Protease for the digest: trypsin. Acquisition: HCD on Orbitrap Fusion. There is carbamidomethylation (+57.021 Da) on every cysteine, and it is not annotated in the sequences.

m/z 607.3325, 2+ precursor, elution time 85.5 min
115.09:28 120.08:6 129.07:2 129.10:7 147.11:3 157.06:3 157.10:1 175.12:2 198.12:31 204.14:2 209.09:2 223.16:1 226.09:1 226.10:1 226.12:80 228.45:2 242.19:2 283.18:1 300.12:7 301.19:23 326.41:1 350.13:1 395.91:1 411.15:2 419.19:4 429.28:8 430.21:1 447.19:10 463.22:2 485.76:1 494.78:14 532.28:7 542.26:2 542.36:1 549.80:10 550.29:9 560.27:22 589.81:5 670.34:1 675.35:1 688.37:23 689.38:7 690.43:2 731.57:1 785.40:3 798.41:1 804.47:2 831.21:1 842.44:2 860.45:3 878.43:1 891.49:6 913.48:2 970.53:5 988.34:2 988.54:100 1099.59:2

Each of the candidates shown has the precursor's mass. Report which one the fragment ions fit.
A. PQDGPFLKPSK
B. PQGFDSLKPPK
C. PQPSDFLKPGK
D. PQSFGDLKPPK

Option C. Matched ions (b and y): 4 for A, 5 for B, 11 for C and 4 for D.

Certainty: 0.99
Peak assignments: 120.08 (imm. F), 129.10 (y1-H2O), 147.11 (y1), 198.12 (a2), 204.14 (y2), 209.09 (b2-NH3), 226.12 (b2), 242.19 (internal LK), 283.18 (y3-H2O), 300.12 (internal PSD), 301.19 (y3), 350.13 (internal SDF), 429.28 (y4), 447.19 (internal PSDF), 463.22 (internal SDFL), 485.76 (y9-H2O++), 494.78 (y9++), 542.36 (y5), 549.80 (y10-H2O++), 550.29 (y10-NH3++), 560.27 (internal PSDFL), 688.37 (internal PSDFLK), 804.47 (y7), 891.49 (y8), 913.48 (b8), 970.53 (y9-H2O), 988.54 (y9), 1099.59 (y10-NH3)